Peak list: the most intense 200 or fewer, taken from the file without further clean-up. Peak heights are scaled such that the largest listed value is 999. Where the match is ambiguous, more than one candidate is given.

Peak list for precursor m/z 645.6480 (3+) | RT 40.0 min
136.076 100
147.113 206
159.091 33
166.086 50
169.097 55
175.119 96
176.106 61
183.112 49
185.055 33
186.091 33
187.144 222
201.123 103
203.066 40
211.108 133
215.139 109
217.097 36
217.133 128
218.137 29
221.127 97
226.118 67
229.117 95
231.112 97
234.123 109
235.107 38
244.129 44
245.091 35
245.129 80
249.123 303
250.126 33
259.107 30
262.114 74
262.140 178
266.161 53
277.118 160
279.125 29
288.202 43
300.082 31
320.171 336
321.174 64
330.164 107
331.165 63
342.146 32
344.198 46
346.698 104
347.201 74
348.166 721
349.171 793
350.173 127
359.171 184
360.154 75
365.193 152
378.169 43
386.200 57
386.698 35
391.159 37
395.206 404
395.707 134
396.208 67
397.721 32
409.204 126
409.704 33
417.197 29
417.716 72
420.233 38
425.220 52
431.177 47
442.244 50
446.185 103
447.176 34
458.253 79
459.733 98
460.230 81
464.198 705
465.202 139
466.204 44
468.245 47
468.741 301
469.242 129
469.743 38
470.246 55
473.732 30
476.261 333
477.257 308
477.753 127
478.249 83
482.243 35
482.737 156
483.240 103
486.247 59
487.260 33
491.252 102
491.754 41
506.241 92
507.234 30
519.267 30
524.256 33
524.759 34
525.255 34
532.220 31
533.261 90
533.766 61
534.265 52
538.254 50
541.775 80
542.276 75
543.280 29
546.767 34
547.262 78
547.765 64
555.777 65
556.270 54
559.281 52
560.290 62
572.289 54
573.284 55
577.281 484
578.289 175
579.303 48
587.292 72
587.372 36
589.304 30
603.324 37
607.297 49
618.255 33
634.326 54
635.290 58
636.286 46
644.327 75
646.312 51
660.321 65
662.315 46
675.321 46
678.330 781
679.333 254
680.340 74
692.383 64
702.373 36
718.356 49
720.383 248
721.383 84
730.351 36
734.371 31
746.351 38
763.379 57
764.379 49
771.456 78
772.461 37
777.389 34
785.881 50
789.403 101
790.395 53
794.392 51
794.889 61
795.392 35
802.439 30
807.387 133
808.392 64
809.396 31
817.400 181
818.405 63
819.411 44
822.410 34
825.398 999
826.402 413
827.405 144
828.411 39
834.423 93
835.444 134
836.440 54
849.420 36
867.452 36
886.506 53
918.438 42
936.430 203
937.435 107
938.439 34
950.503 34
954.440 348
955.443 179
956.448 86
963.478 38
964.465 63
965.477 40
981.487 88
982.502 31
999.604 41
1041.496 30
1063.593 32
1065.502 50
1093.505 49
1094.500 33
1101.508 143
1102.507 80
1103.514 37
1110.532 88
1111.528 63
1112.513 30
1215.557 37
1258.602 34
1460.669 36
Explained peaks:
147.113 y1+
262.140 y2+
349.171 y3+
464.198 y4+
577.281 y5+
678.330 y6+
825.398 y7+
954.440 y8+
1101.508 y9+
1215.557 y10+
794.392 y13++
211.108 b2+
348.166 b3+
476.261 b4+
720.383 b6+
834.423 b7+
417.716 b7++
981.487 b8+
491.252 b8++
1110.532 b9+
555.777 b9++
244.129 y2-H2O+
166.086 y3-H2O++
446.185 y4-H2O+
447.176 y4-NH3+
660.321 y6-H2O+
807.387 y7-H2O+
936.430 y8-H2O+
785.881 y13-NH3++
458.253 b4-H2O+
702.373 b6-H2O+
817.400 b7-NH3+
409.204 b7-NH3++
963.478 b8-H2O+
964.465 b8-NH3+
482.243 b8-H2O++
482.737 b8-NH3++
1093.505 b9-NH3+
546.767 b9-H2O++
547.262 b9-NH3++
183.112 a2+
320.171 a3+
692.383 a6+
185.055 internal DS-H2O
187.144 internal TI-CO
201.123 internal ID-CO
203.066 internal DS
215.139 internal TI
217.133 internal PF-CO
221.127 internal FT-CO
229.117 internal ID
231.112 internal FT-H2O
245.129 internal PF
249.123 internal FT
259.107 internal FE-H2O
266.161 internal HK
277.118 internal FE
330.164 internal TID
359.171 internal PFN
360.154 internal EFT-H2O
378.169 internal EFT
391.159 internal NFE
417.197 internal TIDS
431.177 internal IDSD
460.230 internal N[Ammonia-loss]HKP
506.241 internal PFNF
218.137 internal PF-CO isotope
250.126 internal FT isotope
321.174 a3+ isotope
350.173 y3+ isotope
409.704 b7-NH3++ isotope
465.202 y4+ isotope
466.204 y4+ 2nd isotope
483.240 b8-NH3++ isotope
491.754 b8++ isotope
547.765 b9-NH3++ isotope
578.289 y5+ isotope
679.333 y6+ isotope
680.340 y6+ 2nd isotope
721.383 b6+ isotope
794.889 y13++ isotope
795.392 y13++ 2nd isotope
808.392 y7-H2O+ isotope
809.396 y7-H2O+ 2nd isotope
818.405 b7-NH3+ isotope
819.411 b7-NH3+ 2nd isotope
826.402 y7+ isotope
827.405 y7+ 2nd isotope
828.411 y7+ 3rd isotope
937.435 y8-H2O+ isotope
938.439 y8-H2O+ 2nd isotope
955.443 y8+ isotope
956.448 y8+ 2nd isotope
1094.500 b9-NH3+ isotope
1102.507 y9+ isotope
1103.514 y9+ 2nd isotope
1111.528 b9+ isotope
Possible sequences:
1. LN[Ammonia-loss]HKPFNFEFTIDSDK, probability 0.45
2. something unlisted, probability 0.55
Neutral mass: 1933.922 Da

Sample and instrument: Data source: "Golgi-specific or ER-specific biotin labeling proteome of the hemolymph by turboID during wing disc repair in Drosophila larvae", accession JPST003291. Sample: Drosophila melanogaster. The digest was prepared with trypsin. Acquisition details: instrument Q Exactive, fragmentation HCD.